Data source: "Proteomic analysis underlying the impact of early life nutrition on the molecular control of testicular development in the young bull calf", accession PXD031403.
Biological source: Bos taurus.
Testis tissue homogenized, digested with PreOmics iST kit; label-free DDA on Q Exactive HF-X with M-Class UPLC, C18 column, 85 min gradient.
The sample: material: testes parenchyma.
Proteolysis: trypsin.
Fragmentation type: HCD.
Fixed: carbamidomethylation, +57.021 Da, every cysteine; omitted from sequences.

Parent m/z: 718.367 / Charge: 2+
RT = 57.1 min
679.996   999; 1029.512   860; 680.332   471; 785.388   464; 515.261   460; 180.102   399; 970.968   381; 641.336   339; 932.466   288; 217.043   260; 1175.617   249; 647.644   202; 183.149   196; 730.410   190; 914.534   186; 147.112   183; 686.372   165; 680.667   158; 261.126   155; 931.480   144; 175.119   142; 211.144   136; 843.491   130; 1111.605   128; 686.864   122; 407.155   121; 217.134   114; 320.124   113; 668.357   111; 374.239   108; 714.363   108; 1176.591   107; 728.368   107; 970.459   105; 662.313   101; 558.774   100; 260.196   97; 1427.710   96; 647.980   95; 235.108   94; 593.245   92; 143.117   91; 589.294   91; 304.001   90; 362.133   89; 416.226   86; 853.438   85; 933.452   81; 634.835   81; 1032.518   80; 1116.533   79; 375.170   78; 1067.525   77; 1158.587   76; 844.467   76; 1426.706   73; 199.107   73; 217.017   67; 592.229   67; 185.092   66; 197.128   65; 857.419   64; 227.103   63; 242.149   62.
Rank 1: LM(+15.99)NM(+15.99)AINELNIK (0.90)
Mods: oxidation on M2 and oxidation on M4
Formula: C60H106N16O20S2
Bonds covered: 8 of 11
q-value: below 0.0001
Source protein: A-kinase anchoring protein 9 (AKAP9, A0A3Q1MK49)
Position in protein: 643-654
Measured neutral mass: 1434.719 Da
Peak identities:
| m/z | ion |
|---|---|
| 147.112 | y1+ |
| 197.128 | b2-CH4SO+ |
| 260.196 | y2+ |
| 261.126 | b2+ |
| 374.239 | y3+ |
| 375.170 | b3+ |
| 593.245 | b5+ |
| 686.372 | p-CH4SO++ |
| 730.410 | y6+ |
| 843.491 | y7+ |
| 914.534 | y8+ |
| 1111.605 | y10-CH4SO+ |
| 1158.587 | y10-NH3+ |
| 1175.617 | y10+ |
Likely co-fragmented peptide: GDFSPFGSPQGPSR, charge 2, m/z 718.33; its peaks: y1+ 175.119, b3+ 320.124, b4+ 407.155, y4+ 416.226, y6+ 641.336, y7+ 728.368, y8+ 785.388, y10+ 1029.512